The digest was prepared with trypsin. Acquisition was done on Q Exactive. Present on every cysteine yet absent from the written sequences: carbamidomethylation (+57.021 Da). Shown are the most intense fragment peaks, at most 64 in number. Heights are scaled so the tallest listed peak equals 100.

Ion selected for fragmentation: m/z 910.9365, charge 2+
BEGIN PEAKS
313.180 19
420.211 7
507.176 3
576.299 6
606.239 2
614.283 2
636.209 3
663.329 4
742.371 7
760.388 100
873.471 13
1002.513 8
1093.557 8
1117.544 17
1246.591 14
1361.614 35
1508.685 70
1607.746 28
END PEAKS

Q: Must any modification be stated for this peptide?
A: No.

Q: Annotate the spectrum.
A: 420.211 [y4] | 576.299 [y6] | 663.329 [y7] | 760.388 [y8] | 873.471 [y9] | 1002.513 [y10] | 1117.544 [y11] | 1246.591 [y12] | 1361.614 [y13] | 1508.685 [y14] | 1607.746 [y15] | 742.371 [y8-H2O] | 507.176 [internal FDED]

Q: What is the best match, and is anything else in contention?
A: NVVFDEDEIPSGVDASK
Estimated confidence: very high